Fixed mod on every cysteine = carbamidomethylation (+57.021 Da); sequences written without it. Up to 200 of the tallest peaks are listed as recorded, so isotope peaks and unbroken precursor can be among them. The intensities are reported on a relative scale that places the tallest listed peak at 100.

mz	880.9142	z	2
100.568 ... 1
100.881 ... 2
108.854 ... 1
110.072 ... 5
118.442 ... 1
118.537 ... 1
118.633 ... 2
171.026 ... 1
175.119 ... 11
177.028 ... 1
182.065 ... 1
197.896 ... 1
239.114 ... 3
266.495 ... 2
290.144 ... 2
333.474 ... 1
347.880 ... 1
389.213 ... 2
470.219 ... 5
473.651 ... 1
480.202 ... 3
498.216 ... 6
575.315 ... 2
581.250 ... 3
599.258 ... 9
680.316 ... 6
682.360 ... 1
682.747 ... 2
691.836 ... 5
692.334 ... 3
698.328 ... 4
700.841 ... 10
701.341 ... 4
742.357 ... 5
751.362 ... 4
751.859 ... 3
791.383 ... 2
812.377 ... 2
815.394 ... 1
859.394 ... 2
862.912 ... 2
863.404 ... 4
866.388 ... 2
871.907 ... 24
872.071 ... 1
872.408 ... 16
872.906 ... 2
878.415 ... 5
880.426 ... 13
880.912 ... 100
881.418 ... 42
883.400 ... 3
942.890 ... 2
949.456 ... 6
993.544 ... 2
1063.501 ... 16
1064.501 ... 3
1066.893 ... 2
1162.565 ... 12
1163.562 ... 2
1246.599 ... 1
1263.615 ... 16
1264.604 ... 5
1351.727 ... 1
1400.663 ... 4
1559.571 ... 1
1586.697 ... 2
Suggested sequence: MGATHTVNASSESVVDR (high, 99%)
Mods: none; Explained intensity: 86%; Bonds covered: 13 of 16; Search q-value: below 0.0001; Precursor neutral mass: 1759.814 Da; Order not shown by the fragments: G2-A3, S11-E12, S13-V14
Interpreted peaks: 110.072 = immonium H, 175.119 = y1, 239.114 = internal TH, 290.144 = y2, 389.213 = y3, 470.219 = a5, 480.202 = b5-H2O, 498.216 = b5, 575.315 = y5, 581.250 = b6-H2O, 599.258 = b6, 680.316 = b7-H2O, 691.836 = y13-H2O^2+, 692.334 = y13-H2O^2+ isotope, 698.328 = b7, 700.841 = y13^2+, 701.341 = y13^2+ isotope, 742.357 = y14-H2O^2+, 751.362 = y14^2+, 751.859 = y14^2+ isotope, 791.383 = y7, 812.377 = b8, 815.394 = y16^2+, 866.388 = b9-NH3, 871.907 = parent-H2O^2+, 872.408 = parent-H2O^2+ isotope, 872.906 = parent-H2O^2+ 2nd isotope, 878.415 = y8, 880.912 = parent^2+, 881.418 = parent^2+ isotope, 883.400 = b9, 949.456 = y9, 1063.501 = y10, 1064.501 = y10 isotope, 1162.565 = y11, 1163.562 = y11 isotope, 1246.599 = y12-NH3, 1263.615 = y12, 1400.663 = y13, 1586.697 = b16

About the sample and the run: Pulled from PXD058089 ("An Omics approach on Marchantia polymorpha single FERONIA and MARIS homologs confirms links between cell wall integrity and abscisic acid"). The sample under study is from Marchantia polymorpha. Conditions of this sample: run type: fraction series; material: thallus with rhizoids; pooled conditions: Tak-1, Tak-2, Mpfer-1, Mpmri-1; extract: strong cation exchange fractionation; fraction: SCX fraction 8. Proteins were digested with trypsin. The mass spectrometer used was Q Exactive Plus, with HCD as the fragmentation method.